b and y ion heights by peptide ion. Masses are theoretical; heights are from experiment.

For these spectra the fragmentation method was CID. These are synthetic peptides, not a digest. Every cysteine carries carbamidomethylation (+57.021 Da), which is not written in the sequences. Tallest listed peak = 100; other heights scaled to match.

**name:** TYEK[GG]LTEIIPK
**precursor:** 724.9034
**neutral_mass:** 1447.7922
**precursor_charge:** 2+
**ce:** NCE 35
(244.166) 48 = y2 | (265.118) 5 = b2 | (357.250) 20 = y3 | (394.161) 3 = b3 | (470.334) 12 = y4 | (528.327) 5 = y8^2+ | (546.782) 1 = b8^2+ | (592.848) 27 = y9^2+ | (599.376) 15 = y5 | (603.324) 2 = b9^2+ |
(636.299) 16 = b4 | (651.851) 1 = b10^2+ | (674.380) 7 = y10^2+ | (700.424) 40 = y6 | (749.383) 18 = b5 | (813.508) 41 = y7 | (850.430) 7 = b6 | (979.473) 9 = b7 | (1055.646) 19 = y8 | (1092.557) 25 = b8 |
(1184.688) 15 = y9 | (1205.641) 100 = b9 | (1302.694) 2 = b10

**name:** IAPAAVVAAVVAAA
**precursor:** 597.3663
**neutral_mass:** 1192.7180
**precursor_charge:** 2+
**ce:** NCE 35
(185.128) 6 = b2 | (232.129) 3 = y3 | (331.198) 13 = y4 | (424.255) 6 = b5 | (430.266) 13 = y5 | (501.303) 16 = y6 | (523.324) 52 = b6 | (572.340) 100 = y7 | (622.392) 90 = b7 | (671.409) 55 = y8 |
(693.429) 16 = b8 | (764.466) 13 = b9 | (770.477) 6 = y9 | (863.535) 29 = b10 | (962.603) 16 = b11 | (1009.604) 6 = y12 | (1033.641) 16 = b12 | (1080.641) 10 = y13

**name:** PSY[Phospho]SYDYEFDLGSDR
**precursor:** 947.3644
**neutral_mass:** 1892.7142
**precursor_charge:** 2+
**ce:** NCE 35
(290.146) 1 = y2 | (377.178) 2 = y3 | (428.122) 8 = b3 | (434.199) 19 = y4 | (469.714) 1 = y8^2+ | (515.154) 8 = b4 | (547.283) 39 = y5 | (662.310) 27 = y6 | (678.217) 9 = b5 | (733.807) 2 = y12^2+ |
(793.244) 43 = b6 | (809.379) 38 = y7 | (855.322) 2 = y13^2+ | (898.838) 7 = y14^2+ | (938.421) 100 = y8 | (956.307) 2 = b7 | (1085.350) 11 = b8 | (1101.485) 55 = y9 | (1216.512) 30 = y10 | (1232.418) 10 = b9 |
(1347.445) 29 = b10 | (1379.575) 14 = y11 | (1460.529) 7 = b11 | (1466.607) 14 = y12 | (1517.551) 2 = b12 | (1604.583) 1 = b13 | (1709.637) 6 = y13 | (1719.610) 7 = b14 | (1796.669) 4 = y14

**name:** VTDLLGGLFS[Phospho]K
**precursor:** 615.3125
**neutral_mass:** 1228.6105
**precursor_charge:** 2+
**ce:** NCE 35
(201.123) 8 = b2 | (314.111) 5 = y2 | (316.150) 12 = b3 | (401.199) 14 = y7^2+ | (429.234) 18 = b4 | (457.741) 1 = y8^2+ | (461.180) 7 = y3 | (515.254) 4 = y9^2+ | (542.318) 58 = b5 | (565.778) 4 = y10^2+ |
(574.264) 5 = y4 | (599.340) 18 = b6 | (631.285) 19 = y5 | (656.361) 3 = b7 | (688.307) 100 = y6 | (769.445) 9 = b8 | (801.391) 34 = y7 | (914.475) 10 = y8 | (916.514) 10 = b9 | (1029.502) 29 = y9 |
(1083.512) 1 = b10 | (1130.549) 3 = y10

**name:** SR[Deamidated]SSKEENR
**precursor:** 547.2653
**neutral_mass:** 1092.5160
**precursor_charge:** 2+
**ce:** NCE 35
(175.119) 2 = y1 | (245.124) 6 = b2 | (289.162) 30 = y2 | (338.175) 2 = y5^2+ | (418.204) 11 = y3 | (419.188) 3 = b4 | (425.207) 25 = y7^2+ | (503.749) 27 = y8^2+ | (675.342) 4 = y5 | (676.326) 5 = b6 |
(762.374) 18 = y6 | (805.369) 21 = b7 | (849.406) 100 = y7 | (919.412) 2 = b8

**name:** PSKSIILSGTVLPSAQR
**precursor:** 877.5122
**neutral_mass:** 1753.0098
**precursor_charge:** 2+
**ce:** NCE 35
(303.178) 2 = y2 | (313.187) 8 = b3 | (374.215) 1 = y3 | (400.219) 4 = b4 | (442.266) 2 = b9^2+ | (461.247) 3 = y4 | (513.303) 10 = b5 | (558.299) 100 = y5 | (598.866) 3 = b12^2+ | (626.387) 29 = b6 |
(671.383) 64 = y6 | (721.422) 9 = y14^2+ | (739.471) 47 = b7 | (770.452) 25 = y7 | (785.470) 17 = y15^2+ | (790.456) 3 = b16^2+ | (826.503) 38 = b8 | (828.986) 5 = y16^2+ | (871.500) 5 = y8 | (883.525) 3 = b9 |
(928.521) 76 = y9 | (984.572) 14 = b10 | (1015.553) 100 = y10 | (1083.641) 37 = b11 | (1128.637) 76 = y11 | (1196.725) 88 = b12 | (1241.721) 51 = y12 | (1293.778) 2 = b13 | (1354.805) 10 = y13 | (1441.837) 15 = y14 |
(1451.847) 2 = b15 | (1579.905) 4 = b16

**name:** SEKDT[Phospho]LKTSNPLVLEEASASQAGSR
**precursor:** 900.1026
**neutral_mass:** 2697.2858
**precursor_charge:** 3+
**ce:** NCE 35
(319.172) 1 = y3 | (390.210) 3 = y4 | (417.707) 2 = y9^2+ | (518.268) 3 = y5 | (605.300) 16 = y6 | (641.218) 1 = b5 | (676.337) 9 = y7 | (697.832) 2 = b12^2+ | (747.366) 6 = b13^2+ | (754.302) 4 = b6 |
(757.894) 3 = y15^2+ | (763.369) 12 = y8 | (803.908) 7 = b14^2+ | (814.916) 2 = y16^2+ | (834.406) 6 = y9 | (858.432) 1 = y17^2+ | (868.429) 100 = b15^2+ | (882.397) 8 = b7 | (932.951) 7 = b16^2+ | (963.449) 6 = y10 |
(968.469) 6 = b17^2+ | (973.003) 2 = y19^2+ | (1011.985) 7 = b18^2+ | (1029.545) 2 = y20^2+ | (1047.504) 13 = b19^2+ | (1091.020) 2 = b20^2+ | (1092.492) 6 = y11 | (1155.049) 5 = b21^2+ | (1184.520) 1 = b10 | (1190.568) 6 = b22^2+ |
(1205.576) 4 = y12 | (1219.078) 4 = b23^2+

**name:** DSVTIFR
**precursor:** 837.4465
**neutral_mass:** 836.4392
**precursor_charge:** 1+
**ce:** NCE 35
(322.187) 2 = y2 | (403.182) 3 = b4 | (435.271) 2 = y3 | (516.266) 3 = b5 | (536.319) 1 = y4 | (635.388) 2 = y5 | (722.420) 100 = y6

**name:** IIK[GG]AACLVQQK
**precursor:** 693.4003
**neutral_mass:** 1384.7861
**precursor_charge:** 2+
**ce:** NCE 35
(227.175) 2 = b2 | (275.171) 4 = y2 | (386.213) 13 = b6^2+ | (388.210) 2 = y6^2+ | (403.230) 12 = y3 | (469.313) 32 = b3 | (502.298) 13 = y4 | (540.350) 13 = b4 | (556.318) 1 = b9^2+ | (580.316) 100 = y9^2+ |
(611.388) 12 = b5 | (615.382) 17 = y5 | (620.348) 2 = b10^2+ | (636.858) 35 = y10^2+ | (771.418) 10 = b6 | (775.413) 21 = y6 | (846.450) 34 = y7 | (884.502) 10 = b7 | (917.487) 62 = y8 | (983.571) 24 = b8 |
(1111.629) 9 = b9 | (1159.625) 12 = y9 | (1239.688) 6 = b10

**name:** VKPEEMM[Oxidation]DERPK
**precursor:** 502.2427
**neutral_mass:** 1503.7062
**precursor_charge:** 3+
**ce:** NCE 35
(228.171) 3 = b2 | (639.279) 100 = y10^2+ | (703.326) 1 = y11^2+

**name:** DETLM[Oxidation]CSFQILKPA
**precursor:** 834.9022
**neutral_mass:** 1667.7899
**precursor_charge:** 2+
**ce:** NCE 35
(315.203) 43 = y3 | (346.124) 2 = b3 | (428.287) 10 = y4 | (452.269) 1 = y8^2+ | (459.209) 2 = b4 | (541.371) 12 = y5 | (606.244) 4 = b5 | (662.344) 3 = y11^2+ | (669.429) 10 = y6 | (712.867) 3 = y12^2+ |
(741.852) 3 = b12^2+ | (766.275) 3 = b6 | (777.389) 7 = y13^2+ | (790.378) 20 = b13^2+ | (816.498) 8 = y7 | (853.307) 2 = b7 | (903.530) 5 = y8 | (1000.375) 7 = b8 | (1063.560) 9 = y9 | (1128.434) 15 = b9 |
(1210.596) 9 = y10 | (1241.518) 30 = b10 | (1354.602) 98 = b11 | (1482.697) 100 = b12

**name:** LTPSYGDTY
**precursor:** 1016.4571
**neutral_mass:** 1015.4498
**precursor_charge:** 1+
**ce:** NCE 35
(562.287) 1 = b5 | (618.241) 5 = y5 | (619.309) 1 = b6 | (734.336) 3 = b7 | (802.325) 100 = y7 | (835.383) 9 = b8 | (903.373) 1 = y8

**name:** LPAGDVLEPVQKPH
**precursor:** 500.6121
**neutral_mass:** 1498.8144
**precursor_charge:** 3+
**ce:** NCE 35
(211.144) 7 = b2 | (253.130) 9 = y2 | (353.206) 100 = y6^2+ | (381.224) 9 = y3 | (417.727) 7 = y7^2+ | (454.230) 9 = b5 | (474.269) 7 = y8^2+ | (509.283) 20 = y4 | (523.803) 7 = y9^2+ | (553.298) 26 = b6 |
(581.317) 7 = y10^2+ | (608.352) 13 = y5 | (609.828) 20 = y11^2+ | (645.346) 89 = y12^2+ | (666.382) 22 = b7 | (672.880) 7 = b13^2+ | (693.872) 72 = y13^2+ | (705.404) 59 = y6 | (795.425) 46 = b8 | (834.447) 2 = y7

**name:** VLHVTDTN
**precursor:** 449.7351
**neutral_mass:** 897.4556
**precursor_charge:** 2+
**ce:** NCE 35
(133.061) 19 = y1 | (213.160) 5 = b2 | (234.108) 17 = y2 | (275.671) 4 = b5^2+ | (333.184) 4 = b6^2+ | (343.659) 2 = y6^2+ | (349.135) 16 = y3 | (350.219) 34 = b3 | (383.708) 11 = b7^2+ | (400.201) 6 = y7^2+ |
(549.251) 10 = y5 | (550.335) 24 = b5 | (665.362) 33 = b6 | (686.310) 6 = y6 | (766.409) 100 = b7